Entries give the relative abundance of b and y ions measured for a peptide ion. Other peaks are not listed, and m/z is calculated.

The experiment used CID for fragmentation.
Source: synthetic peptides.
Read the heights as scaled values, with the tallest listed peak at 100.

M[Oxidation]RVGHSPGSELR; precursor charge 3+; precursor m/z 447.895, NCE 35
152.576/1 b(2)^2
175.119/3 y(1)
209.126/1 y(3)^2
230.620/1 b(4)^2
281.153/1 y(5)^2
288.203/85 y(2)
299.150/33 b(5)^2
304.144/1 b(2)
329.680/98 y(6)^2
342.666/94 b(6)^2
373.196/44 y(7)^2
391.192/2 b(7)^2
403.212/1 b(3)
417.246/4 y(3)
419.703/4 b(8)^2
460.234/4 b(4)
463.219/1 b(9)^2
470.236/1 y(9)^2
504.278/8 y(4)
519.770/15 y(10)^2
527.740/32 b(10)^2
561.299/23 y(5)
584.282/3 b(11)^2
597.293/30 b(5)
658.352/100 y(6)
684.325/40 b(6)
745.384/11 y(7)
838.399/1 b(8)
882.443/1 y(8)

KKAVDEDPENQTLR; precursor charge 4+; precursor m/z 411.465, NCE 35
129.102/14 b(2)^2
143.106/10 b(4)^3
144.605/1 y(2)^2
175.119/9 y(1)
181.448/1 b(5)^3
195.129/3 y(3)^2
214.155/1 b(4)^2
259.158/9 y(4)^2
271.668/7 b(5)^2
288.203/38 y(2)
295.156/1 b(8)^3
316.180/32 y(5)^2
328.234/1 b(3)
336.190/4 b(6)^2
338.170/40 b(9)^3
376.184/52 b(10)^3
389.251/77 y(3)
393.703/82 b(7)^2
418.870/47 b(11)^3
427.303/2 b(4)
429.227/6 y(7)^2
442.230/34 b(8)^2
452.553/33 b(12)^3
486.741/1 y(8)^2
490.247/1 b(13)^3
505.586/8 y(13)^3
506.751/100 b(9)^2
517.309/19 y(4)
542.330/7 b(5)
563.772/48 b(10)^2
627.802/11 b(11)^2
631.352/9 y(5)
658.310/1 y(11)^2
671.372/2 b(6)
678.326/1 b(12)^2
757.876/1 y(13)^2
786.399/3 b(7)
857.448/1 y(7)

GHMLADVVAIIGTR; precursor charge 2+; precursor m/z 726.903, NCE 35
276.167/7 y(2)
326.128/45 b(3)
333.188/28 y(3)
365.235/1 y(7)^2
412.210/2 b(8)^2
439.212/34 b(4)
446.272/44 y(4)
447.729/2 b(9)^2
472.282/2 y(9)^2
504.271/2 b(10)^2
510.249/47 b(5)
559.356/36 y(5)
564.343/2 y(11)^2
589.324/3 b(12)^2
625.276/32 b(6)
629.863/3 y(12)^2
630.393/72 y(6)
698.392/20 y(13)^2
823.413/59 b(8)
828.530/39 y(8)
894.450/36 b(9)
943.557/77 y(9)
1007.534/47 b(10)
1014.594/100 y(10)
1120.618/37 b(11)
1127.678/74 y(11)
1177.640/8 b(12)
1258.719/64 y(12)
1278.688/5 b(13)

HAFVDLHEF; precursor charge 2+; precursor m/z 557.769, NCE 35
166.086/6 y(1)
209.103/16 b(2)
228.124/1 b(4)^2
273.140/1 y(4)^2
295.129/6 y(2)
342.179/1 b(6)^2
356.172/5 b(3)
380.187/8 y(6)^2
410.709/34 b(7)^2
432.188/6 y(3)
455.240/4 b(4)
475.230/100 b(8)^2
489.240/1 y(8)^2
545.272/39 y(4)
570.267/36 b(5)
660.299/4 y(5)
683.351/15 b(6)
759.367/8 y(6)
820.410/13 b(7)
906.436/25 y(7)
949.453/2 b(8)
977.473/8 y(8)

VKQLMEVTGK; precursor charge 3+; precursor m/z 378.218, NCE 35
147.113/2 y(1)
153.095/1 y(3)^2
202.629/7 y(4)^2
204.134/15 y(2)
228.171/6 b(2)
235.160/2 b(4)^2
267.150/5 y(5)^2
300.681/30 b(5)^2
305.182/43 y(3)
332.670/22 y(6)^2
356.229/15 b(3)
365.202/45 b(6)^2
389.212/1 y(7)^2
404.250/59 y(4)
414.736/8 b(7)^2
453.242/15 y(8)^2
465.260/7 b(8)^2
469.313/19 b(4)
493.771/3 b(9)^2
517.289/63 y(9)^2
533.293/100 y(5)
600.354/13 b(5)
664.333/5 y(6)
729.396/12 b(6)
777.417/1 y(7)
828.465/1 b(7)
905.476/1 y(8)

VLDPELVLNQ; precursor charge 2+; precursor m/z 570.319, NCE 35
213.160/1 b(2)
261.119/20 y(2)
328.187/4 b(3)
374.203/67 y(3)
425.239/1 b(4)
473.272/39 y(4)
554.282/5 b(5)
586.356/3 y(5)
667.366/49 b(6)
715.398/1 y(6)
766.435/100 b(7)
812.451/6 y(7)
879.519/48 b(8)
927.478/1 y(8)
993.562/3 b(9)
1040.562/1 y(9)

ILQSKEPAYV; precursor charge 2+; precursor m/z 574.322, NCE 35
227.175/11 b(2)
281.150/14 y(2)
285.684/1 b(5)^2
350.205/1 b(6)^2
352.187/1 y(3)
355.234/10 b(3)
397.208/1 y(7)^2
398.732/1 b(7)^2
434.250/1 b(8)^2
442.266/7 b(4)
449.239/13 y(4)
461.237/41 y(8)^2
515.782/100 b(9)^2
517.779/7 y(9)^2
570.361/1 b(5)
699.404/14 b(6)
706.377/6 y(6)
793.409/24 y(7)
796.456/1 b(7)
867.493/22 b(8)
921.468/28 y(8)
1030.557/7 b(9)
1034.552/1 y(9)

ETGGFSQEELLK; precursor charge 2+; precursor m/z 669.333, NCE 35
231.098/2 b(2)
260.197/10 y(2)
288.119/1 b(3)
345.140/2 b(4)
373.281/10 y(3)
380.216/1 y(6)^2
423.732/1 y(7)^2
492.209/7 b(5)
497.266/4 y(8)^2
502.324/13 y(4)
525.777/4 y(9)^2
554.288/18 y(10)^2
579.241/1 b(6)
604.812/3 y(11)^2
631.366/31 y(5)
707.299/2 b(7)
759.425/27 y(6)
836.342/2 b(8)
846.457/100 y(7)
965.385/2 b(9)
993.525/12 y(8)
1050.547/4 y(9)
1078.469/3 b(10)
1107.568/18 y(10)
1191.553/6 b(11)
1208.616/1 y(11)

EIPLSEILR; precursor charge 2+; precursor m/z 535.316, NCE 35
175.119/4 y(1)
243.134/9 b(2)
288.203/7 y(2)
309.184/1 y(5)^2
340.187/1 b(3)
401.287/5 y(3)
414.253/100 y(7)^2
453.271/1 b(4)
470.795/1 y(8)^2
530.330/3 y(4)
540.303/1 b(5)
617.362/6 y(5)
669.345/1 b(6)
730.446/1 y(6)
782.429/1 b(7)
827.499/36 y(7)
895.513/1 b(8)
940.583/1 y(8)

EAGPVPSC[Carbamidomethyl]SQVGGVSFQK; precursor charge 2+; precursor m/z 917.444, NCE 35
258.108/1 b(3)
275.171/1 y(2)
355.161/1 b(4)
422.240/2 y(3)
454.230/8 b(5)
475.259/1 y(9)^2
509.272/15 y(4)
598.790/1 y(11)^2
608.340/1 y(5)
638.314/1 b(7)
642.306/1 y(12)^2
665.362/3 y(6)
690.832/32 y(13)^2
722.383/20 y(7)
740.367/1 y(14)^2
788.893/8 y(15)^2
798.345/1 b(8)
817.404/35 y(16)^2
821.452/7 y(8)
852.922/2 y(17)^2
885.377/1 b(9)
949.510/3 y(9)
1013.436/3 b(10)
1036.542/6 y(10)
1112.504/9 b(11)
1169.526/1 b(12)
1196.573/5 y(11)
1226.547/1 b(13)
1283.605/2 y(12)
1325.615/8 b(14)
1380.658/100 y(13)
1412.647/1 b(15)
1559.716/1 b(16)
1576.779/1 y(15)
1687.774/1 b(17)